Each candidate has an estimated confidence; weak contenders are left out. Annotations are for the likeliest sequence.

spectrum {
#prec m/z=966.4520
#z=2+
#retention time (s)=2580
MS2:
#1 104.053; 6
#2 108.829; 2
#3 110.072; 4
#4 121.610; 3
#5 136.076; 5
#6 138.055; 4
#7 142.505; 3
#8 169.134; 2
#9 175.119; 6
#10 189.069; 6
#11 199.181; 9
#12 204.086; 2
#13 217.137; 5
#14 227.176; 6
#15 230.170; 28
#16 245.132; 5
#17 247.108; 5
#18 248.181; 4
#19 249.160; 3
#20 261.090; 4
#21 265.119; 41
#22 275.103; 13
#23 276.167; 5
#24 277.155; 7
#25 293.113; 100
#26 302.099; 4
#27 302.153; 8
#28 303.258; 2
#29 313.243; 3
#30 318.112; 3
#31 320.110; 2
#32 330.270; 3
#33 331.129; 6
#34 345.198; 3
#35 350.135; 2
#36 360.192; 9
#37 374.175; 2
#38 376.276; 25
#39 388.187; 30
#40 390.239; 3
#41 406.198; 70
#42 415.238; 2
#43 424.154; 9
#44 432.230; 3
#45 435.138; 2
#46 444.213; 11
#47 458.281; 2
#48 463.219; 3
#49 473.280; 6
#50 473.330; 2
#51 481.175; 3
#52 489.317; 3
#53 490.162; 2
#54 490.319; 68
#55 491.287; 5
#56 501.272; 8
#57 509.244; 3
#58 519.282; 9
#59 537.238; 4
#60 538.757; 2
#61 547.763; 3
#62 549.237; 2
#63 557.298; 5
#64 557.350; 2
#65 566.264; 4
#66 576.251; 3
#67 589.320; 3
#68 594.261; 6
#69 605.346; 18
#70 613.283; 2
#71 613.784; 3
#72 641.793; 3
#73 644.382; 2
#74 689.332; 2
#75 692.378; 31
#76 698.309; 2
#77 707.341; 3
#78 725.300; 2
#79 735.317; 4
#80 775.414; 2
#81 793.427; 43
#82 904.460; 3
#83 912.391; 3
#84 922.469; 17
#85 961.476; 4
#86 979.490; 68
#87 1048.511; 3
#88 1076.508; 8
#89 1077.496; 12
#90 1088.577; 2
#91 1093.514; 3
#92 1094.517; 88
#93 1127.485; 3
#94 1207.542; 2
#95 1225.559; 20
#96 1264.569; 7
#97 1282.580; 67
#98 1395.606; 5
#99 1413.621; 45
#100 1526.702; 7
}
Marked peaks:
- y1 +K[+229.1629], 376.28
- y2 +N, 490.32
- y3 +D, 605.35
- y4 +S, 692.38
- y5 +T, 793.43
- y6 +E, 922.47
- y7 +G, 979.49
- y8 +D, 1094.52
- y8²⁺, 547.76
- y9 +M, 1225.56
- y9²⁺, 613.28
- y10 +G, 1282.58
- y10²⁺, 641.79
- y11 +M, 1413.62
- y12 +I, 1526.70
- b2 +EY, 293.11
- b3 +L, 406.20
- b4 +I, 519.28
- b6 +MG, 707.34
- y5-H2O, 775.41
- y6-H2O, 904.46
- y7-H2O, 961.48
- y8-H2O, 1076.51
- y8-NH3, 1077.50
- y8-H2O²⁺, 538.76
- y9-H2O, 1207.54
- y10-H2O, 1264.57
- y11-H2O, 1395.61
- y11-H2O²⁺, 698.31
- b2-H2O, 275.10
- b3-H2O, 388.19
- b4-H2O, 501.27
- b6-H2O, 689.33
- a2, 265.12
- a4, 491.29
- int(MG), 189.07
- int(LI-CO), 199.18
- int(IM-CO), 217.14
- int(LI), 227.18
- int(IM), 245.13
- int(YL-CO), 249.16
- int(YL), 277.16
- int(DGE), 302.10
- int(IMG), 302.15
- int(MGM), 320.11
- int(YLI), 390.24
- int(LIMG), 415.24
- int(MGMD), 435.14
- immonium M, 104.05
- immonium Y, 136.08
- whole tag, 230.17
- y9²⁺ isotope, 613.78
Top candidate: EYLIMGMDGETSDNK[+229.1629] - firm
Mods: a TMT 6/10/11-plex tag on K15; Formula: C78[13C]4H131N18[15N]O30S2; Calculated mass: 1930.8855 Da; Share of listed intensity explained: 84%; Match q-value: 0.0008; Neutral mass: 1930.889 Da

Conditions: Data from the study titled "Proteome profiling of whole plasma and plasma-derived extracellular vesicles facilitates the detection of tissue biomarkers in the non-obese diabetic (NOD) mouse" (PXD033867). Sample organism: Mus musculus. Experimental condition: strain: NOD; fraction: HiRIEF fraction 02. The enzyme used for digestion was trypsin. Instrument = Q Exactive HF; fragmentation = HCD.